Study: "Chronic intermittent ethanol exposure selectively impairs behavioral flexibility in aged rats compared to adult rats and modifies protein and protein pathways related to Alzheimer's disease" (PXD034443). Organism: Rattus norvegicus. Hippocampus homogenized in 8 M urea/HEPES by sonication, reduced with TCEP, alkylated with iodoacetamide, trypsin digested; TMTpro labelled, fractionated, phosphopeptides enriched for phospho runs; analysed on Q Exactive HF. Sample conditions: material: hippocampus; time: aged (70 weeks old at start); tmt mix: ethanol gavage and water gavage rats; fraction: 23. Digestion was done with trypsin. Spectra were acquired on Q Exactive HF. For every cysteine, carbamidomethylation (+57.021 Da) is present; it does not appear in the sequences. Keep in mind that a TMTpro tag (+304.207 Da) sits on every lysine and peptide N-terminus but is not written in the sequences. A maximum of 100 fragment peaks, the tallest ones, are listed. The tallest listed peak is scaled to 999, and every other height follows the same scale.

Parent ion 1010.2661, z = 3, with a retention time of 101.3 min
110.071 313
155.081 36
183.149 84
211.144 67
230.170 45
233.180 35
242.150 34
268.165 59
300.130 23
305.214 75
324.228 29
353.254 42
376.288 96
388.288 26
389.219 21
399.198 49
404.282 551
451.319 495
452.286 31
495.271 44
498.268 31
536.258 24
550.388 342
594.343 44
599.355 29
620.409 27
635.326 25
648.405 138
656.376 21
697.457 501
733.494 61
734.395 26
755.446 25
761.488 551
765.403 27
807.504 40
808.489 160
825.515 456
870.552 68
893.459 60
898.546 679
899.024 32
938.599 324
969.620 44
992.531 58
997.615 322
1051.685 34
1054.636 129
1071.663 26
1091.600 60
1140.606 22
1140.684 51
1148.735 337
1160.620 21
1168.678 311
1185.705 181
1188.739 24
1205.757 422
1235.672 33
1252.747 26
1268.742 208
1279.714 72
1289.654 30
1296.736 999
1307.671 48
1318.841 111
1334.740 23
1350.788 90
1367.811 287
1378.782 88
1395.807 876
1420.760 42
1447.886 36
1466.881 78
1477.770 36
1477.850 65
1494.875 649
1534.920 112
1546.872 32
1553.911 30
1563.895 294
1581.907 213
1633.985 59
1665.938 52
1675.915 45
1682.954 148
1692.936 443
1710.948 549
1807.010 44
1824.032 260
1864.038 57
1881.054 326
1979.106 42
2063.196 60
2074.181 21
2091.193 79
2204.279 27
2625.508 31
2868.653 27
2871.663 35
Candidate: VPFIHVGNQVVSELGPIIQFVK
Match probability: 0.99
Mods: only the fixed ones
Elemental formula: C131[13C]14H232N30[15N]4O35
Theoretical neutral mass: 3027.7770 Da
Mass error: -0.2 ppm
Share of listed intensity explained: 91%
Backbone bonds with an ion: 20 of 21
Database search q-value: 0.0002
Source protein: Metaxin 2 (Mtx2, A0A8I5ZX94)
Species: Rattus norvegicus
Precursor neutral mass: 3027.776 Da
Marked peaks:
b9: 1296.736
b10: 1395.807
b5: 898.546
b11: 1494.875
b1: 404.282
b4: 761.488
b13: 1710.948
y3: 697.457
y1: 451.319
y4: 825.515
b13-H2O: 1692.936
y8: 1205.757
y2: 550.388
y7: 1148.735
b15: 1881.054
y5: 938.599
b6: 997.615
imm H: 110.071
b8: 1168.678
b12-H2O: 1563.895
a10: 1367.811
b14: 1824.032
b12: 1581.907
a9: 1268.742
y4-NH3: 808.489
a13: 1682.954
b3: 648.405
b7: 1054.636
y11: 1534.920
y9: 1318.841
a1: 376.288
b10-NH3: 1378.782
int(PI-CO): 183.149
b17: 2091.193
a11: 1466.881
whole tag: 305.214
b9-NH3: 1279.714
a5: 870.552
int(PI): 211.144
b11-NH3: 1477.850
a4: 733.494
a17: 2063.196
y12: 1633.985
int(LGP): 268.165
b15-NH3: 1864.038
a8: 1140.684
int(VGNQ): 399.198
a6: 969.620
int(PFIH): 495.271
b14-NH3: 1807.010
int(PFIHV): 594.343
y4-H2O: 807.504
y10: 1447.886
int(GP): 155.081
int(IQ): 242.150
y6: 1051.685
y21: 2625.508
int(PIIQ): 452.286
a12: 1553.911
int(PIIQF): 599.355
int(PII): 324.228
a3: 620.409
b18: 2204.279
y8-NH3: 1188.739
int(GNQ): 300.130
b17-NH3: 2074.181
int(IQF): 389.219